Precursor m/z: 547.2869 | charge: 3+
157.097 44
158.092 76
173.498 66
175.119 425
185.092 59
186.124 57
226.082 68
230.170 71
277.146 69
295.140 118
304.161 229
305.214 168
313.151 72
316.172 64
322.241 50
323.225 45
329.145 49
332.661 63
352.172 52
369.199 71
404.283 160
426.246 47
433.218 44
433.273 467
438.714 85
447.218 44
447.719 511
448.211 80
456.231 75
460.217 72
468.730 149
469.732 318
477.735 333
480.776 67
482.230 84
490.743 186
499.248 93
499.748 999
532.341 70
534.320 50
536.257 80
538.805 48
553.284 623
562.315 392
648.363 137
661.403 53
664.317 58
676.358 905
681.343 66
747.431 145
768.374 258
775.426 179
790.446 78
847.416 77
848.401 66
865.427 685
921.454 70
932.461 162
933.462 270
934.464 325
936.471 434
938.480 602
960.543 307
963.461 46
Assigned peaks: 157.097 -> int PS-28, 158.092 -> y1-17, 175.119 -> y1, 185.092 -> int PS, 277.146 -> y5^2+, 295.140 -> int PSQ-18, 305.214 -> intact tag, 313.151 -> int PSQ, 332.661 -> y6-17^2+, 352.172 -> y3-17, 369.199 -> y3, 433.218 -> y8^2+, 433.273 -> b1, 456.231 -> y4, 534.320 -> a2, 536.257 -> y5-17, 553.284 -> y5, 562.315 -> b2, 648.363 -> a3, 664.317 -> y6-17, 676.358 -> b3, 681.343 -> y6, 747.431 -> a4, 768.374 -> y7, 775.426 -> b4, 847.416 -> y8-18, 848.401 -> y8-17, 865.427 -> y8
Leading candidate: (+304.21)-QENVPSQPSHGR
ID confidence: 99%
Elemental formula: C62[13C]7H111N21[15N]2O23
Calculated monoisotopic mass: 1638.8399 Da
Intensity explained: 46%
Species: Rattus norvegicus
Measured neutral mass: 1638.839 Da

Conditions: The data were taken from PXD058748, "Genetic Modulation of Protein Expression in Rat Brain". Species of origin: Rattus norvegicus. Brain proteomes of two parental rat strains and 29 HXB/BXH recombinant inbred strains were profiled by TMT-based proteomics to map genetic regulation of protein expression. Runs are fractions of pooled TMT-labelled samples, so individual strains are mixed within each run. Proteolytic enzyme: trypsin. These are HCD spectra acquired on Orbitrap Fusion.